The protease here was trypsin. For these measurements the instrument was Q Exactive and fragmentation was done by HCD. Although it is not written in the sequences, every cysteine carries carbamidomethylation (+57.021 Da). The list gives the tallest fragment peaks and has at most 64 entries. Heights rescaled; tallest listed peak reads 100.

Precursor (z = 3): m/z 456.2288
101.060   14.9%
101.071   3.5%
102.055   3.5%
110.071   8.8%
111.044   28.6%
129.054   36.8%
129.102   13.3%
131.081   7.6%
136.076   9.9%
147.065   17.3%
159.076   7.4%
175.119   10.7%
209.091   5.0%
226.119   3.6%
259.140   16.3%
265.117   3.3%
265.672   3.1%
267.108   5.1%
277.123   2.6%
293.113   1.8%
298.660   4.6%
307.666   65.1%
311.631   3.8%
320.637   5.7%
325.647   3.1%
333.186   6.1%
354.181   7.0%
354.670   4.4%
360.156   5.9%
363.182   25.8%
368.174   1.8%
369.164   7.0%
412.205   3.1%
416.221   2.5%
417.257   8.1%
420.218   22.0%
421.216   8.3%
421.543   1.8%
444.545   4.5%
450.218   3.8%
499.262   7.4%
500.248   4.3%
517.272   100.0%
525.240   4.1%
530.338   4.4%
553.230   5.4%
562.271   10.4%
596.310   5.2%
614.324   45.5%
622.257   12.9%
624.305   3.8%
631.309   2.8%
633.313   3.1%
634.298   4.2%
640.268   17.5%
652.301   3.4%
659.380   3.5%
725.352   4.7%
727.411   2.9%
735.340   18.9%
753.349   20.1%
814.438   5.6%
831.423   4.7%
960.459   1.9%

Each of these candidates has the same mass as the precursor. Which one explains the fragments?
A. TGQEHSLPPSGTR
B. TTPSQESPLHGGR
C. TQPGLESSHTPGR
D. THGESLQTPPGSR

A, namely TGQEHSLPPSGTR.

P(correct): 99%
Interpreted peaks: 101.071: Imm-Q; 102.055: Imm-E; 110.071: Imm-H; 131.081: a(2); 159.076: b(2); 175.119: y(1); 259.140: y(5)^2; 267.108: internal EH; 277.123: b(5)^2; 298.660: y(6)-H2O^2; 307.666: y(6)^2; 311.631: b(6)-H2O^2; 320.637: b(6)^2; 333.186: y(3); 368.174: b(7)-H2O^2; 420.218: y(4); 450.218: precursor-H2O^3; 499.262: y(5)-H2O; 500.248: y(5)-NH3; 517.272: y(5); 525.240: a(5); 553.230: b(5); 596.310: y(6)-H2O; 614.324: y(6); 622.257: b(6)-H2O; 624.305: y(12)-H2O^2; 633.313: y(12)^2; 640.268: b(6); 725.352: a(7); 727.411: y(7); 735.340: b(7)-H2O; 753.349: b(7); 814.438: y(8)